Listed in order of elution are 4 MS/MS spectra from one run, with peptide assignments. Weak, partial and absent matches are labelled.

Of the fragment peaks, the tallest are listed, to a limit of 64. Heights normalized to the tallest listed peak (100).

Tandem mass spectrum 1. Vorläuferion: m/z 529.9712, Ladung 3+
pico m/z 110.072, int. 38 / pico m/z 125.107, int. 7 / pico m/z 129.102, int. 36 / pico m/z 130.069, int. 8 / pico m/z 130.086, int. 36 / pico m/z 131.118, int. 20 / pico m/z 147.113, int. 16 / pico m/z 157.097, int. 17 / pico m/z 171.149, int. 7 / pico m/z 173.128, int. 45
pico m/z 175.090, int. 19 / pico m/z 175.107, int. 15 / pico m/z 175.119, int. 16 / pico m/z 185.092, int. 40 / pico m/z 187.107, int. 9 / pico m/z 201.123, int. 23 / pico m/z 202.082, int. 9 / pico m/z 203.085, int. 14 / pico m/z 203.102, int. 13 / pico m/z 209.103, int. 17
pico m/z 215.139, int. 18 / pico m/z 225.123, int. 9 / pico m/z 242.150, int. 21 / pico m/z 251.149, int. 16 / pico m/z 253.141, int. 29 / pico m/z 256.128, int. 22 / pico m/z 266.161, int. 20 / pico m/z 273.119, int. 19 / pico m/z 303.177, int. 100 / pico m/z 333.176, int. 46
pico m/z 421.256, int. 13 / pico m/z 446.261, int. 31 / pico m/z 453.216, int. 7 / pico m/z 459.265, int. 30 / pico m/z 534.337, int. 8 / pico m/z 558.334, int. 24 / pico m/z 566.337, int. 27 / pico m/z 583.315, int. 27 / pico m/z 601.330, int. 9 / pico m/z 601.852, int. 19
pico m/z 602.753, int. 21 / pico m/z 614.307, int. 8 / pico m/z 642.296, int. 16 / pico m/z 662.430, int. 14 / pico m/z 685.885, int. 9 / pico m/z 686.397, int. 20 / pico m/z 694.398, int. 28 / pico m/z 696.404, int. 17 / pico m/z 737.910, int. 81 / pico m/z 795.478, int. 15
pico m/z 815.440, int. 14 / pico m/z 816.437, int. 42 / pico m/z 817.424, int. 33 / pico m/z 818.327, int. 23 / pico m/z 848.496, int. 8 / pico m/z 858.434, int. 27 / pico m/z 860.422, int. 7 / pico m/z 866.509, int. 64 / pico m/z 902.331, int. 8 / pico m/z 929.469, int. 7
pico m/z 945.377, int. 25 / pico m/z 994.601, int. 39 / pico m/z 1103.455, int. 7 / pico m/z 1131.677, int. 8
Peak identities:
147.11  y1
333.18  y3
446.26  y4
583.32  y5
696.40  y6
795.48  y7
866.51  y8
994.60  y9
1131.68  y10
566.34  y10^2
601.85  y11^2
694.40  y13^2
737.91  y14^2
201.12  b2
129.10  y1-H2O
130.09  y1-NH3
130.07  y2-NH3^2
848.50  y8-H2O
685.89  y13-NH3^2
173.13  a2
202.08  int. SN
209.10  int. AH
251.15  int. LH
266.16  int. HK
273.12  int. SNA
421.26  int. AVLH
110.07  Imm-H
First choice: LSNAAHKAVLHIGEK
ID confidence: 0.99
Competing matches: none close
Species: Homo sapiens; Residues the ladder does not order: N3-A4, G13-E14

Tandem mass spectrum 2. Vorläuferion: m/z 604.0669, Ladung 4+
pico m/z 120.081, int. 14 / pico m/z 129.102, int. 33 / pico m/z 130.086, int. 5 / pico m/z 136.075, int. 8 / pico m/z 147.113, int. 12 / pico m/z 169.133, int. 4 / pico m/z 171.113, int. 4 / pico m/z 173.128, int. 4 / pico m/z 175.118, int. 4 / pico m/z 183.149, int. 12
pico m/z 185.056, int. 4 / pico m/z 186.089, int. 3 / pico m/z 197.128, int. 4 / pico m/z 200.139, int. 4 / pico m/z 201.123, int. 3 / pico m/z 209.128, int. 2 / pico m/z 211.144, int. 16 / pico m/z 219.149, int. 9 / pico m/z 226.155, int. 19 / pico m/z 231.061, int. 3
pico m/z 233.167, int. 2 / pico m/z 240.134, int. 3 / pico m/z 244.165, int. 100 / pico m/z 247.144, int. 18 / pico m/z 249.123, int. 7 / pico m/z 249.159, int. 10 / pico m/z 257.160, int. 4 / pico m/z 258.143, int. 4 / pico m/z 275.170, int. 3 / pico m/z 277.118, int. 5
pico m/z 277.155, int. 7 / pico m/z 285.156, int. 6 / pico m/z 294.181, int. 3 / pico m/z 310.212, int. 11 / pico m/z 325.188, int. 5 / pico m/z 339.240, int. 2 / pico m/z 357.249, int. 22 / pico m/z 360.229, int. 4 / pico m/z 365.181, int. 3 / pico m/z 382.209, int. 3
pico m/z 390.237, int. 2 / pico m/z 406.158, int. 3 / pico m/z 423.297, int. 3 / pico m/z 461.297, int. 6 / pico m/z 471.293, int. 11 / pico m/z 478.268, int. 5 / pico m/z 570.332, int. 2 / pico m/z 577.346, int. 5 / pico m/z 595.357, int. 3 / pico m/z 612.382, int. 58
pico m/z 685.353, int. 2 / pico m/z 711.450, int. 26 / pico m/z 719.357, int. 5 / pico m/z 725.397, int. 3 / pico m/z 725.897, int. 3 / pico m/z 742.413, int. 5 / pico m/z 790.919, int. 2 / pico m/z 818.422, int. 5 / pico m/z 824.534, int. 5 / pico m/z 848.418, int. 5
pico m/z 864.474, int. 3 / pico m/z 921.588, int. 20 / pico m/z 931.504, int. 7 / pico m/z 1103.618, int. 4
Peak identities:
147.11  y1
275.17  y2
471.29  y4
725.40  y12^2
790.92  y13^2
200.14  b2
129.10  y1-H2O
130.09  y1-NH3
257.16  y2-H2O
258.14  y2-NH3
120.08  Imm-F
725.90  y12^2 iso1
First choice: AKFEELNMDLFRSTMKPVQK via the M+1 peak
ID confidence: 0.90
Competing matches: none close
Species: Homo sapiens; Residues the ladder does not order: A1-K2, F3-N7, D9-K16, P17-V18

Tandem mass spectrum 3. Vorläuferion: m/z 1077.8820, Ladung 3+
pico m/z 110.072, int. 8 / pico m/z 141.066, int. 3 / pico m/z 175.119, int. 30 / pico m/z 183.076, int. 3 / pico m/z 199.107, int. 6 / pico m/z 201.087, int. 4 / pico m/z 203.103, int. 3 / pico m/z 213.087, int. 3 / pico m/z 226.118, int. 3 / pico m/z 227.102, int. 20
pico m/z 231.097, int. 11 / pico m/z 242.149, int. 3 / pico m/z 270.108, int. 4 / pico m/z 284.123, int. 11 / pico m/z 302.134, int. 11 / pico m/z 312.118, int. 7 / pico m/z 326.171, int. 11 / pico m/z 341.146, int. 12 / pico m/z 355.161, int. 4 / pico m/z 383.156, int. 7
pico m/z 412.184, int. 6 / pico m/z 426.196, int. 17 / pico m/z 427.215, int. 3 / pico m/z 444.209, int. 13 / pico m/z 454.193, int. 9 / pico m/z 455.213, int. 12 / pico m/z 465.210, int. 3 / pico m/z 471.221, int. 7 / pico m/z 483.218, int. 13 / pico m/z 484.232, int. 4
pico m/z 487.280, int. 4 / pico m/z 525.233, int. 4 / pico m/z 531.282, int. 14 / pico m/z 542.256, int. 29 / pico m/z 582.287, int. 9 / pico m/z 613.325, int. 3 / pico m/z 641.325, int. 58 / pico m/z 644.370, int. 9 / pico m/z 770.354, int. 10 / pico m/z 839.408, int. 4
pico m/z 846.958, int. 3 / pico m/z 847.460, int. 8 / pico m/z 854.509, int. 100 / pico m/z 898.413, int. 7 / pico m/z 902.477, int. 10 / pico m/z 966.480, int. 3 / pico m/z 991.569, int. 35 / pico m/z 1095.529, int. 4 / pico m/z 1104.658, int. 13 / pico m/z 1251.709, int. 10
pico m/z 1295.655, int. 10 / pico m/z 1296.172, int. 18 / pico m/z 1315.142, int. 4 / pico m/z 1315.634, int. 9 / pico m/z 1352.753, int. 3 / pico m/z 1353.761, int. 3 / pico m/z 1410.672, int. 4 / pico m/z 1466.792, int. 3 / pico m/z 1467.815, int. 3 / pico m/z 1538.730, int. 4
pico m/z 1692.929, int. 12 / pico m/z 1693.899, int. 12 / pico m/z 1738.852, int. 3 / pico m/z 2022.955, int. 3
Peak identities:
175.12  y1
531.28  y4
644.37  y5
854.51  y7
991.57  y8
1104.66  y9
1251.71  y10
1352.75  y11
1466.79  y12
1692.93  y14
846.96  y14^2
1295.66  y22^2
201.09  b2
487.28  y8-H2O^2
902.48  y15-NH3^2
183.08  b2-H2O
312.12  b3-H2O
383.16  b4-H2O
454.19  b5-H2O
525.23  b6-H2O
302.13  a3
199.11  int. PE-CO
203.10  int. TE-CO
213.09  int. TE-H2O
226.12  int. QP
227.10  int. PE
231.10  int. TE
242.15  int. IQ
326.17  int. VPE
341.15  int. DQP
355.16  int. QPE
444.21  int. LSDQ
455.21  int. PEVE
110.07  Imm-H
1353.76  y11 iso1
First choice: (ac)-GTEAAAVPEVELSDQPENTFLHPIIQIDR
ID confidence: 0.90
Competing matches: none close
Species: Homo sapiens; Residues the ladder does not order: G1-T2, E3-V7, P8-Q15, P16-E17, P23-I24, Q26-D28

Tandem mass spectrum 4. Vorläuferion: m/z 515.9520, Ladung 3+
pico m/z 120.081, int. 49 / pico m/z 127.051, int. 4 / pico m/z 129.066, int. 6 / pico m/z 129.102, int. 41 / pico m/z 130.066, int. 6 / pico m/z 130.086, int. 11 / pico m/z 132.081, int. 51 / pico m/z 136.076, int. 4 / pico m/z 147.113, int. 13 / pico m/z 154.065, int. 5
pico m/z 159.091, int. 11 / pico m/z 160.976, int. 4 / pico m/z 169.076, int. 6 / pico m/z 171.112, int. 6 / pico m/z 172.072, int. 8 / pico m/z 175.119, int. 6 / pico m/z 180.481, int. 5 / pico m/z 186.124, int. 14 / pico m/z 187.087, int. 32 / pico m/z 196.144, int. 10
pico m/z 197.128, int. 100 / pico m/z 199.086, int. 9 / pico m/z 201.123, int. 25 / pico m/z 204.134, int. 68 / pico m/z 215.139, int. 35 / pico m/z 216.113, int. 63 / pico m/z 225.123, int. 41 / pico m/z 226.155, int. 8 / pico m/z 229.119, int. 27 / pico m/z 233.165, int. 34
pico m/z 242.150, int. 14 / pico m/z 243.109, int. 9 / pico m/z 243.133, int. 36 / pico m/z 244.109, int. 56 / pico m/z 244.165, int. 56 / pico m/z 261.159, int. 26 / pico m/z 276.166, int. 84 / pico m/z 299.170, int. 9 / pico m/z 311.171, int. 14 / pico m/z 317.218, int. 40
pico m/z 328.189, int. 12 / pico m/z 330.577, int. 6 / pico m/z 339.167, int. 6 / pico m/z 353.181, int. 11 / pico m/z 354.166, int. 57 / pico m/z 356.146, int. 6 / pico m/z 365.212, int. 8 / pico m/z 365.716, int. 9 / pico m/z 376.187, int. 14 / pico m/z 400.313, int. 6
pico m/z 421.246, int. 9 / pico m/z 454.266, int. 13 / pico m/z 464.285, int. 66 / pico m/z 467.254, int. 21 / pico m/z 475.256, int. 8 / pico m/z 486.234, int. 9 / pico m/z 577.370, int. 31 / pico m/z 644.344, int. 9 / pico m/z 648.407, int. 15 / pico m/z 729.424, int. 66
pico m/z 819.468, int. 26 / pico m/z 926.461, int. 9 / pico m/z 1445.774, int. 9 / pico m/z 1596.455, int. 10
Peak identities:
147.11  y1
204.13  y2
317.22  y3
464.29  y4
577.37  y5
648.41  y6
819.47  y8
243.13  b2
129.10  y1-H2O
130.09  y1-NH3
186.12  y2-H2O
225.12  b2-H2O
354.17  b3-H2O
467.25  b4-H2O
215.14  a2
243.11  int. GNA
299.17  int. NAL
120.08  Imm-F
First choice: ELELQ(deam)IGNALFIGK
ID confidence: 0.75
Competing matches: ELELQIGNALFIGK via the M+1 peak (0.10)
A deamidated peptide is hard to tell from a heavier isotope of the unmodified one.
Species: Homo sapiens

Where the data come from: Species of origin: Homo sapiens. Proteolytic enzyme: trypsin. Fragmented using HCD.